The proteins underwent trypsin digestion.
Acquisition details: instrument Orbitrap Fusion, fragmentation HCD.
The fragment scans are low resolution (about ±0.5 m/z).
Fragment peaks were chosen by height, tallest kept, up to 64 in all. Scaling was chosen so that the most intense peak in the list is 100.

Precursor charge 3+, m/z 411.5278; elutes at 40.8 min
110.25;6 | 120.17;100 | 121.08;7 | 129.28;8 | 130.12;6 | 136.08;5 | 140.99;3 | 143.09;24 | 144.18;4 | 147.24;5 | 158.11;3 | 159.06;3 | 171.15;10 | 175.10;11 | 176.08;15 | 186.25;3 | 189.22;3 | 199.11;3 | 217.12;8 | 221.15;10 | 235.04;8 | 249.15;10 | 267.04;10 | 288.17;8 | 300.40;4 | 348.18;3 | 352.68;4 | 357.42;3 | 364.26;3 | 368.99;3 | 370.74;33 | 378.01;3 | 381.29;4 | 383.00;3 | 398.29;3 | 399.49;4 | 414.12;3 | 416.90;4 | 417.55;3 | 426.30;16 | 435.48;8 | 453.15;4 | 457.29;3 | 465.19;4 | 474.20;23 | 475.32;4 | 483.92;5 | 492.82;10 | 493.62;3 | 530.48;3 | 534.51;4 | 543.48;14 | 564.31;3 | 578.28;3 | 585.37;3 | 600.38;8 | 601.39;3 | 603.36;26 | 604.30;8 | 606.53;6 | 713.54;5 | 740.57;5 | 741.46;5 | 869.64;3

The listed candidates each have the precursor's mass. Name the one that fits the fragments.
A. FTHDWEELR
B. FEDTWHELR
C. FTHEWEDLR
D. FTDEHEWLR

Answer D: FTDEHEWLR. A count of matched b and y ions gives 7 for A, 8 for B, 7 for C and 13 for D.

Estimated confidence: firm, 99%
Ions assigned:
- 120.17: imm F
- 370.74: y5++
- 603.36: y4+
- 474.20: y3+
- 426.30: y6-H2O++
- 543.48: y8++
- 175.10: y1+
- 249.15: b2+
- 221.15: a2+
- 492.82: y7++
- 435.48: y6++
- 288.17: y2+
- 604.30: y4+ iso1
- 475.32: y3+ iso1
- 364.26: b3+
- 158.11: y1-NH3+